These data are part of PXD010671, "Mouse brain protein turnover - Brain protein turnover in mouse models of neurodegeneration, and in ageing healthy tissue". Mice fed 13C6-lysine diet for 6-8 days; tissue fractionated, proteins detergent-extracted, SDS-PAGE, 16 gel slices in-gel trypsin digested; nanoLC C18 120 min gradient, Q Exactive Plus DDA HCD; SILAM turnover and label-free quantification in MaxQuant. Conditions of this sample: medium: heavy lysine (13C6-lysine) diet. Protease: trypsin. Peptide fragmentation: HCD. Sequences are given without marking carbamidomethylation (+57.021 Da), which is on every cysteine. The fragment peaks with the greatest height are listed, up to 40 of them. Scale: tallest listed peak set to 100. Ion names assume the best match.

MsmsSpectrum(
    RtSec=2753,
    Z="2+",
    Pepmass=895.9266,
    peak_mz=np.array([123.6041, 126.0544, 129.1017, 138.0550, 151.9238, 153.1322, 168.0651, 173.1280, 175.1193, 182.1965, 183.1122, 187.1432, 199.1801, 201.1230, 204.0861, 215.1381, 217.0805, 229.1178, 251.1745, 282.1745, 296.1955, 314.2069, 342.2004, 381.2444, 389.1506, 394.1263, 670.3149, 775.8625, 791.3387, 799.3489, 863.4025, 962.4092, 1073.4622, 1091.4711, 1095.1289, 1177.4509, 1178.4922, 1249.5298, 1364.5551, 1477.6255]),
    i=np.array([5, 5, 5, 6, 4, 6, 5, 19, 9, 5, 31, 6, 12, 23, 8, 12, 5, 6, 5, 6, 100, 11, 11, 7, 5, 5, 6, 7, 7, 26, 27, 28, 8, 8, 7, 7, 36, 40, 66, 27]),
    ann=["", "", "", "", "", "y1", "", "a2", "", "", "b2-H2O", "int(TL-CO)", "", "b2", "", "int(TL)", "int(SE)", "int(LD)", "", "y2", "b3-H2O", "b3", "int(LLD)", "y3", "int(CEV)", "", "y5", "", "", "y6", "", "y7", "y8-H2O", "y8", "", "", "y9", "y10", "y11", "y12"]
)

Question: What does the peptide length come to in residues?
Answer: 15 residues long.

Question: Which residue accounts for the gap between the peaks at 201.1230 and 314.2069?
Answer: The observed gap, 113.0839, agrees with the residue mass of leucine or isoleucine (L/I), 113.0841.

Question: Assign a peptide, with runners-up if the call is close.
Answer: VTLLDASEYECEVEK[Label:13C(6)], 0.99